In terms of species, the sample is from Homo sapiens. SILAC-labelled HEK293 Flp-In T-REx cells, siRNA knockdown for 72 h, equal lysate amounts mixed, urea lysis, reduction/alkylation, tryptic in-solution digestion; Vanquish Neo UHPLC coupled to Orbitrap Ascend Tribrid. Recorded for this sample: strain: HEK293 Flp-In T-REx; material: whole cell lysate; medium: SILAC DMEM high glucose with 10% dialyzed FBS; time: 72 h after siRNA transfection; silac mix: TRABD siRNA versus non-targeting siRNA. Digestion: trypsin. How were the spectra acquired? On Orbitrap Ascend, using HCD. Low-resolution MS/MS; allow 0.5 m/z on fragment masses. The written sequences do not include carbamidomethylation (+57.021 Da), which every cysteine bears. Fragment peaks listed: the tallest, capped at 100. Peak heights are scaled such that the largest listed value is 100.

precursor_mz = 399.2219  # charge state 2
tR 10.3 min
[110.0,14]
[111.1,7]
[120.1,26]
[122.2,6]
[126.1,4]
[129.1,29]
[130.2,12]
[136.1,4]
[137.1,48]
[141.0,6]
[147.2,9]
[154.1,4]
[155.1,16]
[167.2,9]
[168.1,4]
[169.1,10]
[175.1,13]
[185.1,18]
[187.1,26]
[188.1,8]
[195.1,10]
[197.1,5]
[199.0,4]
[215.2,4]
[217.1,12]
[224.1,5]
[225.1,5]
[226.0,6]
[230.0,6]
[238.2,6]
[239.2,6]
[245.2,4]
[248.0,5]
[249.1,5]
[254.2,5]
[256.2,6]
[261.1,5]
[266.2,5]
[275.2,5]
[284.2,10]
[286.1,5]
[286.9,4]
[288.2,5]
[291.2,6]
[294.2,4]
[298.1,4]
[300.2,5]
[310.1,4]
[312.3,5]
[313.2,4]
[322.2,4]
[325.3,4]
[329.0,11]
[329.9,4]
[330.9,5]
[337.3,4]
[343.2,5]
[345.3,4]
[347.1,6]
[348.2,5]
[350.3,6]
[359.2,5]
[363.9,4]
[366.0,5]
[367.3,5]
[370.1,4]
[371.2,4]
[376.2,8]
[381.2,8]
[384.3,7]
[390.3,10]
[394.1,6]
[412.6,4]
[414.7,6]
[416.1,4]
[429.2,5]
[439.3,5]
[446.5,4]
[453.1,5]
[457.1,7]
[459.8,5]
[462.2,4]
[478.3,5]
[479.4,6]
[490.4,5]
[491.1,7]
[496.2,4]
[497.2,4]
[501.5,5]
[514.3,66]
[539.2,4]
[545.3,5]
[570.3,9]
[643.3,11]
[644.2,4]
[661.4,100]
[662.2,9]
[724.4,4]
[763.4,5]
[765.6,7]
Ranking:
* K[Label:13C(6)15N(2)]FGQGSR[Label:13C(6)15N(4)] (firm)
Error: -2.3 ppm
Share of listed intensity explained: 31%
Bond coverage: 3 of 6
Source protein: Small ribosomal subunit protein uS14 (RPS29, P62273)
Peak annotations: {"y1 +R[Label:13C(6)15N(4)]": 185.1, "y5": 514.3, "y6 +F": 661.4, "b2 +K[Label:13C(6)15N(2)]F": 284.2, "y1-H2O": 167.2, "y5-H2O": 496.2, "y6-H2O": 643.3, "b2-H2O": 266.2, "a2": 256.2, "parent-H2O++": 390.3, "imm(F)": 120.1, "y6 13C": 662.2}